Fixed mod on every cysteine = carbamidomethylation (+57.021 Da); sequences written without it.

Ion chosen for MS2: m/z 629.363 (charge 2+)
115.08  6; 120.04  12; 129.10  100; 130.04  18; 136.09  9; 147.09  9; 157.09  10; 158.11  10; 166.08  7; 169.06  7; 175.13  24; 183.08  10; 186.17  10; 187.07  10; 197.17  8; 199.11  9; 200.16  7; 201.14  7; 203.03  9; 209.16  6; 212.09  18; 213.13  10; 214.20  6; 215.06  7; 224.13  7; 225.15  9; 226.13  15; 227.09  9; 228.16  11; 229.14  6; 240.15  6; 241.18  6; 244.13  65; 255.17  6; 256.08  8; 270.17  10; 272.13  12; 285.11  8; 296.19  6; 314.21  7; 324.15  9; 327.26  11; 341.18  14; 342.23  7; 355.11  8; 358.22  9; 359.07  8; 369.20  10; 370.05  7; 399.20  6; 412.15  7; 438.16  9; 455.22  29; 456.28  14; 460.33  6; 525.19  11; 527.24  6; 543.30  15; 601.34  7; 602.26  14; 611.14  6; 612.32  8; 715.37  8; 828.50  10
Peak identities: 147.09 [y1], 244.13 [y2], 358.22 [y3], 455.22 [y4], 602.26 [y5], 715.37 [y6], 828.50 [y7], 203.03 [b2], 543.30 [b5], 129.10 [y1-H2O], 226.13 [y2-H2O], 341.18 [y3-NH3], 438.16 [y4-NH3], 285.11 [b3-NH3], 412.15 [b4-H2O], 525.19 [b5-H2O], 175.13 [a2], 120.04 [imm(F)]
Best hit: SDVKLIFPNPK (confidence 0.99)
Chemical formula: C59H96N14O16
Monoisotopic mass: 1256.7129 Da
Bonds covered: 8 of 10
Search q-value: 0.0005
Measured neutral mass: 1256.711 Da
Residues the ladder does not order: S1-D2, V3-K4

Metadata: Species sampled: Escherichia coli. Recorded for this sample: material: cells. The enzyme used for digestion was trypsin. Recorded on Orbitrap Fusion Lumos. The fragment scans are low resolution (about ±0.5 m/z).